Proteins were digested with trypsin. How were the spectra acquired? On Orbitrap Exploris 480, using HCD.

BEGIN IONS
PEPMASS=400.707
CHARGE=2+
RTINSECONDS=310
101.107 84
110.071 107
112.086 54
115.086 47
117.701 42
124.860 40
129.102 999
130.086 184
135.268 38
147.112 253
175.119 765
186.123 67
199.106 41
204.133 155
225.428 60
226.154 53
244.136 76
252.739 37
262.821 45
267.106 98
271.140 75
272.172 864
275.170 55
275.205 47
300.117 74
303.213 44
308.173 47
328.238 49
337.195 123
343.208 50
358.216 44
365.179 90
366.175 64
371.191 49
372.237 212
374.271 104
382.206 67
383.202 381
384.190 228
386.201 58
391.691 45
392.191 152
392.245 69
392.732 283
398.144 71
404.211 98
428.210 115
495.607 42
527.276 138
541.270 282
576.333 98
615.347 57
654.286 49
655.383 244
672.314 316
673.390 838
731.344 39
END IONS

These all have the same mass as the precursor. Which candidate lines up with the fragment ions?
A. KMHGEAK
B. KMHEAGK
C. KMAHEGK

KMHEAGK (B).

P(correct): 99%
Fragment ions: 101.107 = a1, 110.071 = immonium H, 129.102 = y1-H2O, 130.086 = y1-NH3, 147.112 = y1, 186.123 = y2-H2O, 204.133 = y2, 271.140 = y5^2, 275.170 = y3, 386.201 = y4-H2O, 392.191 = prec-NH3^2, 398.144 = int(MHE), 404.211 = y4, 541.270 = y5, 672.314 = y6